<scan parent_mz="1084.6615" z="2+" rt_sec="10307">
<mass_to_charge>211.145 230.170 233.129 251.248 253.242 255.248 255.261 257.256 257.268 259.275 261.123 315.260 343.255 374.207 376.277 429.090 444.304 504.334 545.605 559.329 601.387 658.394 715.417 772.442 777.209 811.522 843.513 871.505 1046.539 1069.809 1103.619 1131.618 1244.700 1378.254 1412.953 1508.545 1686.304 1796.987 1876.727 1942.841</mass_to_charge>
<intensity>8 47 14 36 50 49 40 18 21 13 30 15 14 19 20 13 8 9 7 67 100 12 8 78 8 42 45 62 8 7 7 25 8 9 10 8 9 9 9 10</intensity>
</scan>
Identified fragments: y1 (376.277), y2 (504.334), y3 (601.387), y5 (811.522), b1 (343.255), b2 (444.304), b3 (559.329), b4 (658.394), b5 (715.417), b6 (772.442), b7 (871.505), b9 (1131.618), b10 (1244.700), a1 (315.260), a7 (843.513), internal-IP (211.145), internal-PY-CO (233.129), internal-PY (261.123), internal-PYL (374.207), whole tag (230.170)
Best hit: [TMT6plex]-ITDVGGVPYLIPLPQK[TMT6plex], 0.99
Modified residues: a TMT 6/10/11-plex tag on the N-terminus and a TMT 6/10/11-plex tag on K16
Precursor error: +2.9 ppm
Bond coverage: 13 of 15
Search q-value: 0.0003
Protein's organism: Cyprinodon variegatus

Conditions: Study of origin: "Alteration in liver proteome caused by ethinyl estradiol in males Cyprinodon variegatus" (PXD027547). The sample was sourced from Cyprinodon variegatus. Sample details: run type: fraction series; material: liver; sex: male; TMT mix: 5 ethinyl estradiol 100 ng/L pools and 5 solvent control (DMSO) pools; time: 7 days exposure. Enzyme used for proteolysis: trypsin. Note that the instrument was LTQ Orbitrap Elite.